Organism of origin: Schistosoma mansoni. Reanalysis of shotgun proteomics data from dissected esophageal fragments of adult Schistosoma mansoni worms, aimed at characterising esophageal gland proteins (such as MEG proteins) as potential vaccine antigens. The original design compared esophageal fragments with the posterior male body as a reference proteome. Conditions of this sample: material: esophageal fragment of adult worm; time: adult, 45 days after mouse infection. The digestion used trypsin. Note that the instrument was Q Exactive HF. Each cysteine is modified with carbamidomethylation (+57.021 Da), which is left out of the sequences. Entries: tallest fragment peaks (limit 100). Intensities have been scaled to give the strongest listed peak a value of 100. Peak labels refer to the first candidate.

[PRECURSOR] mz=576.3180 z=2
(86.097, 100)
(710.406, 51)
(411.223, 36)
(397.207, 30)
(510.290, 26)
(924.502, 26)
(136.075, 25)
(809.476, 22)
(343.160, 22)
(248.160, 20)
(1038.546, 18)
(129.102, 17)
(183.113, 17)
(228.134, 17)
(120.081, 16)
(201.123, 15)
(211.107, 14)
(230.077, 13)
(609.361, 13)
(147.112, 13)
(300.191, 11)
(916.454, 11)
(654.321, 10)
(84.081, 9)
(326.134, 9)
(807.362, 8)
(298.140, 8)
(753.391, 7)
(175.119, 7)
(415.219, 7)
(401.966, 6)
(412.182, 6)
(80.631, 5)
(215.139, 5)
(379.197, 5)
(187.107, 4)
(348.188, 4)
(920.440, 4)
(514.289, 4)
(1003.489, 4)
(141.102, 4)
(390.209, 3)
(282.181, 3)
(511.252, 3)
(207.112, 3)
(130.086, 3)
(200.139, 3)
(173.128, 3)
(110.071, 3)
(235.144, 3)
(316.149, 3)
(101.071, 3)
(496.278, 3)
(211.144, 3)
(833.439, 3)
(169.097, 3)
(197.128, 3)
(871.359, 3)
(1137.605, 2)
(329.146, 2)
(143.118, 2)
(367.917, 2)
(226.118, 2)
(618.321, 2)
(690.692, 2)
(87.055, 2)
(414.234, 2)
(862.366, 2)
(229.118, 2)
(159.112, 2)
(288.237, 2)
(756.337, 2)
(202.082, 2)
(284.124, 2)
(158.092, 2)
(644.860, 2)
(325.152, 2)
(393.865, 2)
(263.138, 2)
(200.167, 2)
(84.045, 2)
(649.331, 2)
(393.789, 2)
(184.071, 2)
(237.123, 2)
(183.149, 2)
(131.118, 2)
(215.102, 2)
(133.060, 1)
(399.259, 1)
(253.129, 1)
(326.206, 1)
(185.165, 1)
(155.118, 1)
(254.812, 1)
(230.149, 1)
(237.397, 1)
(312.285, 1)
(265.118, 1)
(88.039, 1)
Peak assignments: 84.081: imm(K-NH3); 86.097: imm(L/I); 87.055: imm(N); 88.039: imm(D); 129.102: y1-H2O; 130.086: y1-NH3; 136.075: imm(Y); 147.112: y1; 173.128: internal VT-CO; 183.113: internal VT-H2O; 187.107: internal DV-CO; 200.139: a2; 201.123: internal VT; 202.082: internal ND-CO; 211.107: b2-NH3; 215.102: internal DV; 228.134: b2; 230.077: internal ND; 230.149: y2-H2O; 235.144: internal VY-CO; 237.123: internal YT-CO; 248.160: y2; 263.138: internal VY; 265.118: internal YT; 298.140: internal DVT-H2O; 300.191: internal VTV; 316.149: internal DVT; 325.152: b3-H2O; 326.134: b3-NH3; 329.146: internal NDV; 343.160: b3; 399.259: internal VTVV; 411.223: y3; 415.219: internal DVTV; 510.290: y4; 609.361: y5; 710.406: y6; 809.476: y7; 924.502: y8; 1038.546: y9
Plausible peptides: {"LNDVTVVYTK": "very high"}
Modifications: none; Chemical formula: C52H86N12O17; Calculated monoisotopic mass: 1150.6234 Da; Intensity explained: 71%; From protein: Coiled-coil domain-containing protein 25 (A0A3Q0KDR2); Position in protein: 84-93; Stretches of unproven order: none
Probably co-isolated: APIDM[Oxidation]FEGTR (2+), giving 169.097: b2; 175.119: y1; 282.181: b3; 397.207: b4; 756.337: y6; 871.359: y7